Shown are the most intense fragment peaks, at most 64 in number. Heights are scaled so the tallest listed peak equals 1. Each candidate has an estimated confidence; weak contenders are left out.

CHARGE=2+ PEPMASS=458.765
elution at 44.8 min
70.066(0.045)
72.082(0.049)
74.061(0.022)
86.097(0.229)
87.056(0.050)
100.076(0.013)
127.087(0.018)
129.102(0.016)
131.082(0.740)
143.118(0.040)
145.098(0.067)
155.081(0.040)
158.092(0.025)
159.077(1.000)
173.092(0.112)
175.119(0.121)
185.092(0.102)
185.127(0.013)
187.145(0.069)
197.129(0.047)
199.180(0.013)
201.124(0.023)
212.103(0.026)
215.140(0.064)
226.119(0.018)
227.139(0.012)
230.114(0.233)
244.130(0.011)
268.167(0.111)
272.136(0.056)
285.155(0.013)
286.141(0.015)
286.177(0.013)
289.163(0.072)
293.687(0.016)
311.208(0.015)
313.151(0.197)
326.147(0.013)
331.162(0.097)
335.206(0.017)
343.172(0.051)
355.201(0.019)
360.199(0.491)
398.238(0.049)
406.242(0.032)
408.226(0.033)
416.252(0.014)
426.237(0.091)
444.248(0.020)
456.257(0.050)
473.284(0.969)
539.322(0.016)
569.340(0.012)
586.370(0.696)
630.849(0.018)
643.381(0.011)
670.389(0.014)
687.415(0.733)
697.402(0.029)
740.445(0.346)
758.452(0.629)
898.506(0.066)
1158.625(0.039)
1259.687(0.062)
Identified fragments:
* 74.061 = imm(T)
* 86.097 = imm(L/I)
* 87.056 = imm(N)
* 131.082 = a2
* 145.098 = int AT-28
* 155.081 = int AT-18
* 158.092 = y1-17
* 159.077 = b2
* 173.092 = int AT
* 175.119 = y1
* 185.127 = int LA
* 187.145 = int TL-28
* 197.129 = int TL-18
* 212.103 = b3-18
* 215.140 = int TL
* 226.119 = int AAT-18
* 230.114 = b3
* 244.130 = int AAT
* 268.167 = int ATL-18
* 272.136 = y2-17
* 286.177 = int ATL
* 289.163 = y2
* 293.687 = y5^2+
* 313.151 = b4-18
* 331.162 = b4
* 335.206 = y6-18^2+
* 343.172 = y3-17
* 360.199 = y3
* 406.242 = y8-18^2+
* 416.252 = a5
* 426.237 = b5-18
* 444.248 = b5
* 456.257 = y4-17
* 473.284 = y4
* 539.322 = b6-18
* 569.340 = y5-17
* 586.370 = y5
* 670.389 = y6-17
* 687.415 = y6
* 740.445 = y7-18
* 758.452 = y7
Candidates: {"SAATLLANR": 0.99}
Modifications: none
Elemental formula: C38H69N13O13
Calculated mass: 915.5138 Da
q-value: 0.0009
Species: Homo sapiens
Precursor neutral mass: 915.515 Da
Residues the ladder does not order: S1-A2

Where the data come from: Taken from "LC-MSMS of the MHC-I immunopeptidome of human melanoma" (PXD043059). This sample is of Homo sapiens origin. Sample details: extract: MHC class I immunoprecipitated peptides. Prep note: protease digestion skipped. Recorded on orbitrap.